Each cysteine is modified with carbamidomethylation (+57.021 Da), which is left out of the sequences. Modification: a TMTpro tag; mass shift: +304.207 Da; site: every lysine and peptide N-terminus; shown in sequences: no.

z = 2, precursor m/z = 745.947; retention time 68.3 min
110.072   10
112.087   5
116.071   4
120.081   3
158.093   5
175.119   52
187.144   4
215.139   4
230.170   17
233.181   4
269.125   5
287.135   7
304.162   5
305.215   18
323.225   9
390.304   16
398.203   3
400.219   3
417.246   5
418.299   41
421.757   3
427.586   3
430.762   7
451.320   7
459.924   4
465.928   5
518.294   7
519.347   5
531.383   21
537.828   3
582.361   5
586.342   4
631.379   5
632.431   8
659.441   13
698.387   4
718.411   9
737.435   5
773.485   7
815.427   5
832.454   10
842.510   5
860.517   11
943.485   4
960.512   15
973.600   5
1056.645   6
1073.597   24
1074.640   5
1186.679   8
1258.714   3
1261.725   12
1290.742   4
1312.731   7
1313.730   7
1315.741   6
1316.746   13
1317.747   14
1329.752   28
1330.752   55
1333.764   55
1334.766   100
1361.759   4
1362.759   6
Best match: LIQNSITIER
Probability correct: 0.50
Alternative assignments: LIQNSLTIER (confidence 0.50)
Leucine and isoleucine cannot be told apart here.
Precursor neutral mass: 1489.879 Da
Peak assignments (first sequence):
175.119 y1
418.299 b1
1073.597 y9
531.383 b2
305.215 intact tag
390.304 a1
960.512 y8
659.441 b3
860.517 b5
832.454 y7
718.411 y6
287.135 y2-NH3
773.485 b4
518.294 y4
1056.645 b7-H2O
737.435 parent-NH3^2
304.162 y2
158.093 y1-NH3
631.379 y5
1074.640 b7
815.427 y7-NH3
973.600 b6
417.246 y3
112.087 imm. R-NH3
842.510 b5-H2O
943.485 y8-NH3
400.219 y3-NH3

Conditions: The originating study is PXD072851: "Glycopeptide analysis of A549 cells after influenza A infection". Cells lysed in strong lysis buffer, trypsin digestion, TMT labelling, glycopeptide enrichment with phenylboronic acid beads (glyco proteome), off-line pre-fractionation, nano-LC-MS/MS on Orbitrap (Q Exactive Plus / Exploris 480). Sample conditions: organism: Homo sapiens; influenza A virus; strain: A549; material: cells; fraction: F13. Cleavage enzyme: trypsin. MS/MS fragmentation: HCD.